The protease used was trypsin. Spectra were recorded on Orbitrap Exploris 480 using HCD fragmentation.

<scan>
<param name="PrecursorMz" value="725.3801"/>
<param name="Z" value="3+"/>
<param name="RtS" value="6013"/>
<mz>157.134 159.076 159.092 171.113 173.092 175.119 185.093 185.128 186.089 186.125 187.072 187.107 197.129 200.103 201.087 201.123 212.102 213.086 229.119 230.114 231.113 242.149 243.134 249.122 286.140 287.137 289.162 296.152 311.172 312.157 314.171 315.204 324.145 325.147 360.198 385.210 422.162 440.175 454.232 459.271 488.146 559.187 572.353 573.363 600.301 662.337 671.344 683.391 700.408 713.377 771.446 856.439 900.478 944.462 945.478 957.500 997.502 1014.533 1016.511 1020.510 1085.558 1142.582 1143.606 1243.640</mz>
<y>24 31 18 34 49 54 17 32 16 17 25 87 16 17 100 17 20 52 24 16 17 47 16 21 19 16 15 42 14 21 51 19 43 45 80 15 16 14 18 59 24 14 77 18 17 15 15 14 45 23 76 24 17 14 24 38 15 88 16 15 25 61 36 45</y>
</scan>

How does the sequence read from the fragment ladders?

The neutral mass is 2173.118 Da for the 3+ precursor at m/z 725.3801.

From a start of water plus a proton (19.018), the y ions read from the C-terminal end:
y1 175.119: +156.101 = R
y2 289.162: +114.043 = N
y3 360.198: +71.036 = A
y4 459.271: +99.073 = V
y5 572.353: +113.082 = L/I
y6 700.408: +128.055 = Q
y7 771.446: +71.038 = A
y8 900.478: +129.032 = E
y9 957.500: +57.022 = G
y10 1014.533: +57.033 = G
y11 1085.558: +71.025 = A
y12 1142.582: +57.024 = G
y13 1243.640: +101.058 = T
End of the y ladder to MH+: 930.49 = a stretch that the mass alone does not identify

b ladder, read from the N-terminal end, beginning with a proton (1.007):
b2 201.087: +200.080 = possibly A + E
b3 314.171: +113.084 = L/I
b4 385.210: +71.039 = A
b ion 600.301: +215.091 = possibly N + T, or Q + S
b ion 713.377: +113.076 = L/I

The complement of y 1243.640 lies 218.12 from b 713.377: possibly A + F

Combined: {200.080}LA{215.091}L{218.12}TGAGGEAQLVANR. These steps give only the mass of each gap. I and L are not distinguished.

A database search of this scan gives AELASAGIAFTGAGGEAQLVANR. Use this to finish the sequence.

AE accounts for the 200.080 gap (calc. 200.080).
SAG accounts for the 215.091 gap (calc. 215.091).
AF accounts for the 218.12 gap (calc. 218.106).
Peptide mass: 2173.113 Da (calculated).

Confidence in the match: firm, 99%
Fragment assignments:
201.087 b2
1014.533 y10
360.198 y3
572.353 y5
771.446 y7
1142.582 y12
459.271 y4
175.119 y1
314.171 b3
173.092 a2
242.149 internal-QL
700.408 y6
1243.640 y13
957.500 y9
171.113 internal-GI
185.128 internal-LA
159.076 internal-AS
187.072 internal-GE
1085.558 y11
157.134 internal-LA-CO
713.377 b8
249.122 internal-FT
212.102 internal-ASA-H2O
454.232 b5-H2O
231.113 internal-FT-H2O
600.301 b7
900.478 y8
200.103 internal-AQ
186.089 internal-AN
243.134 internal-EL
230.114 internal-ASA
287.137 internal-ASAG
385.210 b4
289.162 y2
997.502 y10-NH3
683.391 y6-NH3